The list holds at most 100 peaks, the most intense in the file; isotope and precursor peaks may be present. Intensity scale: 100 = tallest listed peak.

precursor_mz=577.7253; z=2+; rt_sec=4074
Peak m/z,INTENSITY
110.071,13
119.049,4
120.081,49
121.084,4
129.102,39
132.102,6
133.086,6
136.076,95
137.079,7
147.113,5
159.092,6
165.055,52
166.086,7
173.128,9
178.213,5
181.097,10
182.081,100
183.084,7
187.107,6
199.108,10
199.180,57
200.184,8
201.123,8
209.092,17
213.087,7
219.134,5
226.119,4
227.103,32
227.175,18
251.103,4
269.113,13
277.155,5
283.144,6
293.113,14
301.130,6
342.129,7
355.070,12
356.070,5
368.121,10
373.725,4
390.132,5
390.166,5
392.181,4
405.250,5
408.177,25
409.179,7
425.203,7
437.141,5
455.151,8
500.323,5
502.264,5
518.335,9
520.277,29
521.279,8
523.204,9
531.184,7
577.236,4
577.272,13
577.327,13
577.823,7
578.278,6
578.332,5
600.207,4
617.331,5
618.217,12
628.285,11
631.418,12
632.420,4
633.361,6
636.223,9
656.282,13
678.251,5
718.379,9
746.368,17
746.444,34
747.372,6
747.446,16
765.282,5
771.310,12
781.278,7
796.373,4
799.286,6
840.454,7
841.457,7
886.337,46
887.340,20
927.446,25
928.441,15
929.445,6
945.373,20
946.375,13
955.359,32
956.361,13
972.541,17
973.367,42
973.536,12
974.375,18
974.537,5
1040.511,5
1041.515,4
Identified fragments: y1 +Y at 182.081, y2 +S at 269.113, y5 +HDD at 636.223, y6 +Y at 799.286, b2 +[Gln->pyro-Glu]-QP at 209.092, b5 +FYH at 656.282, b6 +D at 771.310, b7 +D at 886.337, b8 +S at 973.367, y2-H2O at 251.103, y5-H2O at 618.217, y6-H2O at 781.278, b8-H2O at 955.359, a2 at 181.097, a5 at 628.285, a8 at 945.373, internal-HDD at 368.121, internal-HDDS at 455.151, internal-YHDD at 531.184, Imm-H at 110.071, Imm-F at 120.081, Imm-Y at 136.076, Imm-F iso1 at 121.084, Imm-Y iso1 at 137.079, y1 iso1 at 183.084, b7 iso1 at 887.340, a8 iso1 at 946.375, b8-H2O iso1 at 956.361, b8 iso1 at 974.375
Call: [Gln->pyro-Glu]-QPFYHDDSY 0.99
Calculated mass: 1153.4353 Da; Precursor error: +0.7 ppm; Protein match: Transcription factor JunB (JUNB, P17275); Position in protein: 7-15; Species: Homo sapiens; Stretches of unproven order: Q1-P2
Likely co-fragmented peptide: LIKYLDPEY [z=2] - b2 at 227.175, y3 at 408.177, b4 at 518.335, y4 at 523.204, b5 at 631.418, b6 at 746.444, y7 at 927.446, b8 at 972.541

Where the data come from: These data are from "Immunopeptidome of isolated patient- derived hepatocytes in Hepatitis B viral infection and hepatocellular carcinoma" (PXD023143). Material from Homo sapiens was analysed. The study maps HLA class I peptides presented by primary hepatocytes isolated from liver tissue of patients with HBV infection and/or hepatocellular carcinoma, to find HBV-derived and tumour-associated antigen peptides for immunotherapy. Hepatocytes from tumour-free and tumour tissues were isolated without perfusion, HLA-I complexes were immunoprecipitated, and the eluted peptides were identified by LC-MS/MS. The sample: extract: HLA-I bound peptides (immunoprecipitation). Digestion: none; peptides measured without protease treatment. For these measurements the instrument was Orbitrap Fusion Lumos and fragmentation was done by HCD.